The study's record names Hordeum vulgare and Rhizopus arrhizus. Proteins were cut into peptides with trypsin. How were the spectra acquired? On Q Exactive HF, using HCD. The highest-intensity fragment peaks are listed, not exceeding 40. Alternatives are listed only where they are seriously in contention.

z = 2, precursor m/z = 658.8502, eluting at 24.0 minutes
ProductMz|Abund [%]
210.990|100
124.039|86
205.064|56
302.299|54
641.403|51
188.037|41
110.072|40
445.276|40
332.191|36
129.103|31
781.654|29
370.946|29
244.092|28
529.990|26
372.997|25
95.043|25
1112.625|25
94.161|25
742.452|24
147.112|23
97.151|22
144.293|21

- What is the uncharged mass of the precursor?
  Take the m/z, subtract 1.00728, multiply what remains by 2, and you get 1315.686 Da.

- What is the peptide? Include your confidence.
  GM[Oxidation]AGLETPVIQGK
Certainty: 0.99

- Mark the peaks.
  129.103 y_1-H2O, 147.112 y_1, 205.064 b_2, 332.191 y_3, 445.276 y_4, 641.403 y_6, 742.452 y_7, 1112.625 y_11

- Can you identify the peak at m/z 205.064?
  The signal at m/z 205.064 is annotated b_2: the first 2 residues (GM), charge 1+.

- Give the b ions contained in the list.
  b2.

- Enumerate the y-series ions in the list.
  y1, y3, y4, y6, y7 and y11.